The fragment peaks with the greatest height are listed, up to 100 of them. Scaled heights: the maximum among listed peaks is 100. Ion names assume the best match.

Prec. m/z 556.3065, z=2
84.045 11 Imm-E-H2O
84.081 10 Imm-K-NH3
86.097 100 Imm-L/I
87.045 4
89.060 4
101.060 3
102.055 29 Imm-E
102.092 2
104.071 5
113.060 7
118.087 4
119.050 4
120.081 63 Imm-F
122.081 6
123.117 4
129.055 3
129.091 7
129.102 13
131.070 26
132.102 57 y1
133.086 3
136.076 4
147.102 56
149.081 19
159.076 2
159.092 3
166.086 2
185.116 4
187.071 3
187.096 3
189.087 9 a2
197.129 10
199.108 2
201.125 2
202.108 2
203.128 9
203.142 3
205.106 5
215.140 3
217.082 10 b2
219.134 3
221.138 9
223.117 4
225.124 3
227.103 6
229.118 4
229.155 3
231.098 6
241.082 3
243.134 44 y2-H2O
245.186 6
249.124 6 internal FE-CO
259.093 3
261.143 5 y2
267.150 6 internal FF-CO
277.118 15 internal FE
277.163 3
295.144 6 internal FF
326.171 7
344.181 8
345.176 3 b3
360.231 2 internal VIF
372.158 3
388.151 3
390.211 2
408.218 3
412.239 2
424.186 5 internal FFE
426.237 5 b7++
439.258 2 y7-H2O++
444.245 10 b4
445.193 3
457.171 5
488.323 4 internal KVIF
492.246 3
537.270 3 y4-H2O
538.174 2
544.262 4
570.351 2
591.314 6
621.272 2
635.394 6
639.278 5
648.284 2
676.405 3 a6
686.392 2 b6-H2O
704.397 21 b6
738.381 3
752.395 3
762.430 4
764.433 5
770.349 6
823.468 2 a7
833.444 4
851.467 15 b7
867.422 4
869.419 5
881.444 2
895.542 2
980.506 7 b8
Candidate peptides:
1. SEKVIFFEL (0.98)
Modifications: none | Monoisotopic mass: 1110.5961 Da | Error: +2.1 ppm | Intensity explained: 54% | Bond coverage: 6 of 8 | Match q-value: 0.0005 | From protein: Transmembrane emp24 domain-containing protein 5 (TMED5, Q9Y3A6) | Location: 116-124 | Organism: Homo sapiens

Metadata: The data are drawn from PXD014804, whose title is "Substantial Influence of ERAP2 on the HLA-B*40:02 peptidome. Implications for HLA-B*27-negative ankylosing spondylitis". In terms of species, the sample is from Homo sapiens. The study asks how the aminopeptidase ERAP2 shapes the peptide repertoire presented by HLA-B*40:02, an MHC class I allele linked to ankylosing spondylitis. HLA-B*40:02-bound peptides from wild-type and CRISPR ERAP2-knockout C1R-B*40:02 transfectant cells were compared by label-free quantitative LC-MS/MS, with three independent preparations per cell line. Sample conditions: strain: HMy2.C1R transfected with HLA-B*40:02; material: B lymphoblastoid cells; extract: HLA class I-bound peptides (W6/32 immunoaffinity, acid elution). These are peptides measured without any protease digest. Spectra were recorded on Q Exactive using HCD fragmentation.